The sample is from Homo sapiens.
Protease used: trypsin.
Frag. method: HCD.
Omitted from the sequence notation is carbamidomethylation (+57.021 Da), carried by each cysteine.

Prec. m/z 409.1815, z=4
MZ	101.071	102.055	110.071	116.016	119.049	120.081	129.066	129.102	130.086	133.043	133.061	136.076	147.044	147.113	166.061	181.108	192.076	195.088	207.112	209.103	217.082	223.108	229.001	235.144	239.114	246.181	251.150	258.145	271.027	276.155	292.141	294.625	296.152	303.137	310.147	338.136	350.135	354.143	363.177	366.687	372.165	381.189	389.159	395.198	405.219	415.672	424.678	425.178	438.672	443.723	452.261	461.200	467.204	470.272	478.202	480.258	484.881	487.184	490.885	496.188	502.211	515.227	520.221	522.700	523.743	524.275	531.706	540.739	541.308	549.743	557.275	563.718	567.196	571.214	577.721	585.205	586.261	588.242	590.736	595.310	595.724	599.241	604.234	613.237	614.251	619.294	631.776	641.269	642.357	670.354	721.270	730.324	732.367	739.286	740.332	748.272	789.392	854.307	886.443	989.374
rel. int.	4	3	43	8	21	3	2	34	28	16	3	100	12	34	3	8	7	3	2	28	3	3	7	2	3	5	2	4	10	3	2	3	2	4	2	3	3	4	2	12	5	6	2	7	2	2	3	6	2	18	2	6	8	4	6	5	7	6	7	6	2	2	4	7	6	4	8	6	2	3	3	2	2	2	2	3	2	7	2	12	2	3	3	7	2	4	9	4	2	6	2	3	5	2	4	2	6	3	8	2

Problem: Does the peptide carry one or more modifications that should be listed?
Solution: The answer is no.

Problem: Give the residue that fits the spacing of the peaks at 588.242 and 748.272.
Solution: The residue mass of cysteine (C) with carbamidomethylation is 160.031, which matches the gap of 160.030.

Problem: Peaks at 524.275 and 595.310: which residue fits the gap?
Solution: The interval measures 71.035 and matches alanine (A), residue mass 71.037.

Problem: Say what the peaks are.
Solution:
147.113 → y1+ +K
246.181 → y2+ +V
524.275 → y4+ +DY
595.310 → y5+ +A
732.367 → y6+ +H
366.687 → y6++
789.392 → y7+ +G
395.198 → y7++
886.443 → y8+ +P
443.723 → y8++
296.152 → y8+++
523.743 → y9++ +C
631.776 → y11++ +TD
467.204 → y12+++ +H
490.885 → y13+++ +A
372.165 → b3+ +YAH
588.242 → b5+ +TD
294.625 → b5++
748.272 → b6+ +C
613.237 → b11++
129.102 → y1-H2O+
130.086 → y1-NH3+
515.227 → y9-NH3++
604.234 → b11-H2O++
207.112 → a2+
181.108 → int(AH-CO)
195.088 → int(GH)
209.103 → int(AH)
217.082 → int(TD)
239.114 → int(HT)
292.141 → int(PGH)
350.135 → int(ADY)
354.143 → int(HTD)
363.177 → int(PGHA)
425.178 → int(AHTD)
478.202 → int(PGHAD)
641.269 → int(PGHADY)
110.071 → imm H
133.043 → imm C(cam)
136.076 → imm Y

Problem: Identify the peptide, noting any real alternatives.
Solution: YAHTDCPGHADYVK
Assignment confidence: 0.99

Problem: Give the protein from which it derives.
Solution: Elongation factor Tu, mitochondrial (TUFM, P49411), residues 125 to 138.

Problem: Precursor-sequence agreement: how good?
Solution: The calculated m/z is 409.1820, so the error is -1.3 ppm.